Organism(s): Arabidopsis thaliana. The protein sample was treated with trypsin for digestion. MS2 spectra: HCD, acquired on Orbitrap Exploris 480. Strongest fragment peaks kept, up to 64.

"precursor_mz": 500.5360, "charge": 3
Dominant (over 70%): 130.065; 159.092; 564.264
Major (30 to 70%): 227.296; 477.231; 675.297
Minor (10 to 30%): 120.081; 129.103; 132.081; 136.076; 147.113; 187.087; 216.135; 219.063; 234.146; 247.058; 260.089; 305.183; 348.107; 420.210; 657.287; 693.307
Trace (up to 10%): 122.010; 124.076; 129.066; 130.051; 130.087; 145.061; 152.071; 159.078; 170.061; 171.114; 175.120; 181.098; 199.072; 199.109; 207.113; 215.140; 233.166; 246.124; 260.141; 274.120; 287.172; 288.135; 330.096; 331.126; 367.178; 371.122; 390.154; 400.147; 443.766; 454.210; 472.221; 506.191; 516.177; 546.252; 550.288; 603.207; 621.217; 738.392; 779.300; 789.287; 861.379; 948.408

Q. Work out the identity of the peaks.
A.
m/z 122.01: a1
m/z 129.10: y1-H2O
m/z 130.09: y1-NH3
m/z 145.06: int(SG)
m/z 147.11: y1
m/z 159.08: int(AS)
m/z 159.09: immonium W
m/z 171.11: int(PT-CO)
m/z 181.10: int(PT-H2O)
m/z 199.11: int(PT)
m/z 216.14: y2-H2O
m/z 219.06: a2
m/z 234.15: y2
m/z 247.06: b2
m/z 260.09: int(SGD)
m/z 260.14: int(TW-CO)
m/z 274.12: y6-NH3(2+)
m/z 287.17: y3-H2O
m/z 288.14: int(TW)
m/z 305.18: y3
m/z 330.10: b3-H2O
m/z 331.13: int(SGDA)
m/z 348.11: b3
m/z 420.21: y4
m/z 472.22: int(PTWS)
m/z 477.23: y5
m/z 516.18: b4-H2O
m/z 546.25: y6-H2O
m/z 564.26: y6
m/z 603.21: b5-H2O
m/z 621.22: b5
m/z 675.30: y7-H2O
m/z 693.31: y7
m/z 789.29: b6-H2O
m/z 861.38: y8-H2O
m/z 948.41: y9-H2O

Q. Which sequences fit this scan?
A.
  C[Methylthio]PTWSWESGDASK: 99%

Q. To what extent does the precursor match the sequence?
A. Compared with the calculated m/z (500.5358), the error amounts to +0.3 ppm.